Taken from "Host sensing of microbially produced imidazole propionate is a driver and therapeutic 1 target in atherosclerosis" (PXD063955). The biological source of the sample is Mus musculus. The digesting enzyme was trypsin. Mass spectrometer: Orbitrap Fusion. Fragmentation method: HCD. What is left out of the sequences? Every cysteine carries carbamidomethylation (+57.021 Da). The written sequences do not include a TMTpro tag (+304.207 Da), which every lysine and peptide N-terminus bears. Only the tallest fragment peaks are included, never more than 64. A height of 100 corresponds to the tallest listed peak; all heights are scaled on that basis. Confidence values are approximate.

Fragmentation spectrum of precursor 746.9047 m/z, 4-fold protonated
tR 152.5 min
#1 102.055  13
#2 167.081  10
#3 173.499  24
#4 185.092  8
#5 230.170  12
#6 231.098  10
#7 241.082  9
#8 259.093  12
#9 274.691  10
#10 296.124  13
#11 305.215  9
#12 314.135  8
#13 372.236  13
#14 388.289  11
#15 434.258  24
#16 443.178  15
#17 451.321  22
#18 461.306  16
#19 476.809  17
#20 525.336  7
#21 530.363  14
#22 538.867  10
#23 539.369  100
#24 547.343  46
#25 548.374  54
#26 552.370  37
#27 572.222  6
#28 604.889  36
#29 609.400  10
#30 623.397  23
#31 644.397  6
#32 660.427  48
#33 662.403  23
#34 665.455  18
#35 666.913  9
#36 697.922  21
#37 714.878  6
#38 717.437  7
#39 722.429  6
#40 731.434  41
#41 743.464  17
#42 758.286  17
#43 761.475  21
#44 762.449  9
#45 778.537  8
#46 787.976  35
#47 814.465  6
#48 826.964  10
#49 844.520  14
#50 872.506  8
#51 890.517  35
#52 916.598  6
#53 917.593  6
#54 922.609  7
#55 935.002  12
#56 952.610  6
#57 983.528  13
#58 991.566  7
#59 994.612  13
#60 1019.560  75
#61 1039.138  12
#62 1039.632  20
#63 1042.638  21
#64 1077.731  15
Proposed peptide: EIITEEPSEEEADMPKPK
Posterior probability: 0.99
Precursor mass error: +0.5 ppm
Intensity explained: 62%
Backbone bonds with an ion: 15 of 17
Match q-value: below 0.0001
Source protein: Nucleolar RNA helicase 2 (Ddx21, Q9JIK5)
Location: 111-128
Neutral mass: 2983.590 Da
Residues whose order the peaks leave open: S8-E9, P15-K16
Matched peaks: 451.321: y1+, 548.374: y2+, 274.691: y2++, 1077.731: y4+, 539.369: y4++, 604.889: y5++, 662.403: y6++, 697.922: y7++, 762.449: y8++, 826.964: y9++, 935.002: y11++, 983.528: y12++, 434.258: b1+, 547.343: b2+, 660.427: b3+, 761.475: b4+, 890.517: b5+, 1019.560: b6+, 530.363: y2-H2O+, 743.464: b4-H2O+, 872.506: b5-H2O+, 991.566: a6+, 167.081: internal-PS-H2O, 185.092: internal-PS, 231.098: internal-TE, 241.082: internal-EE-H2O, 259.093: internal-EE, 296.124: internal-EPS-H2O, 314.135: internal-EPS, 443.178: internal-EEPS, 572.222: internal-PSEEE, 102.055: E immonium, 305.215: intact tag